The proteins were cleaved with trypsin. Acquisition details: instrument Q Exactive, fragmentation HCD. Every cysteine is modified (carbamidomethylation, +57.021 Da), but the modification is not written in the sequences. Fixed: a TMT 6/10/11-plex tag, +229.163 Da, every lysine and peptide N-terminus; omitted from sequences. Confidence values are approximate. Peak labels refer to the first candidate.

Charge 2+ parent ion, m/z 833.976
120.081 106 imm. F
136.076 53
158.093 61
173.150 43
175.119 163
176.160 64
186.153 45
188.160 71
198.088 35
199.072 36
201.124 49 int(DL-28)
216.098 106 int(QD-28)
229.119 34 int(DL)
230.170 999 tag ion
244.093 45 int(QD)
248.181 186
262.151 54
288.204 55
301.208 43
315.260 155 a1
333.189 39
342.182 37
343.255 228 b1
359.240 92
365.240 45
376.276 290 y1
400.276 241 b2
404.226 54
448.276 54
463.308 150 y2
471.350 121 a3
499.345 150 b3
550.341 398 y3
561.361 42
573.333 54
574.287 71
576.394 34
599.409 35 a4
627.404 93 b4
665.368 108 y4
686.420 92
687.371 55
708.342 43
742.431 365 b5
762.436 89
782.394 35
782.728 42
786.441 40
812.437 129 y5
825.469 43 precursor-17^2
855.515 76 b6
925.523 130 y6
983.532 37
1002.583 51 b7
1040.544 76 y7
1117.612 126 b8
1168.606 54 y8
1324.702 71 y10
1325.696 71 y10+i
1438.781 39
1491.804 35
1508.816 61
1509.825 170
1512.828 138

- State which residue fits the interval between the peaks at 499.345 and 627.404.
  For a gap of 128.059, the match is glutamine (Q), with residue mass 128.059.

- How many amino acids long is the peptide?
  Its length is 11 residues.

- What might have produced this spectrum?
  {"LGVQDLFN[+0.9840]SSK": 0.99}